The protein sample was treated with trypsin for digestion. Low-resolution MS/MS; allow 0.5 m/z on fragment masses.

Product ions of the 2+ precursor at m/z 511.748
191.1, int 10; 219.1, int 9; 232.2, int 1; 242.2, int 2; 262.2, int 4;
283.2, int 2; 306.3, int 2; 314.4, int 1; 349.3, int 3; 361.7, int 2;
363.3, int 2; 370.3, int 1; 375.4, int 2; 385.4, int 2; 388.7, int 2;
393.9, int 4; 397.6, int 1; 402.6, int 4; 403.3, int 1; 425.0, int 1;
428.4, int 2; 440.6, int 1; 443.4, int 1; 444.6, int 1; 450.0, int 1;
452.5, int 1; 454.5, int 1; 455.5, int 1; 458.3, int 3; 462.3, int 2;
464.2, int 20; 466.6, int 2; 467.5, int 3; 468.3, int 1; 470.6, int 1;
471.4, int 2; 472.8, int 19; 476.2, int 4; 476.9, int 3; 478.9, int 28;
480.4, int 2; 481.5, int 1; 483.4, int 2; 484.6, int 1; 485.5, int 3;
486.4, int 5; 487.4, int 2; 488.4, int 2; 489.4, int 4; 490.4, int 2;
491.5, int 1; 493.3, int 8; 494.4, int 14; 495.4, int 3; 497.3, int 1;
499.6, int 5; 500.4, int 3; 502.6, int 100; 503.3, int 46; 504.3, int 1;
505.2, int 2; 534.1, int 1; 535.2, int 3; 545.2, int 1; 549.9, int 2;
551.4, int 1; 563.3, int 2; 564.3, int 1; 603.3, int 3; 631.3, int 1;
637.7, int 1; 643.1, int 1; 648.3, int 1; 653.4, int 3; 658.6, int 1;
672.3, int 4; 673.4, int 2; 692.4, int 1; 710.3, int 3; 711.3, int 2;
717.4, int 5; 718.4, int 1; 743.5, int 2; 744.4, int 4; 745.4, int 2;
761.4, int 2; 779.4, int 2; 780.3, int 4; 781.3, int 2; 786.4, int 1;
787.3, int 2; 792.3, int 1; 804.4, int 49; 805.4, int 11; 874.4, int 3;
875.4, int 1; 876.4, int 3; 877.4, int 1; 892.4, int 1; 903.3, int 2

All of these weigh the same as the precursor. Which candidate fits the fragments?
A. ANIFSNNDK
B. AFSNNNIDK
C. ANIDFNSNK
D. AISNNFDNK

The answer is AFSNNNIDK, option B. Matched b and y ion counts: 5 for A, 14 for B, 3 for C and 5 for D.

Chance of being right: 99%
Peak assignments: 191.1: a2; 219.1: b2; 262.2: y2; 375.4: y3; 476.2: y8^2; 489.4: y4; 490.4: y4 M+1; 502.6: p-H2O^2; 603.3: y5; 717.4: y6; 718.4: y6 M+1; 744.4: b7-NH3; 745.4: b7-NH3 M+1; 761.4: b7; 787.3: y7-NH3; 804.4: y7; 805.4: y7 M+1; 876.4: b8; 877.4: b8 M+1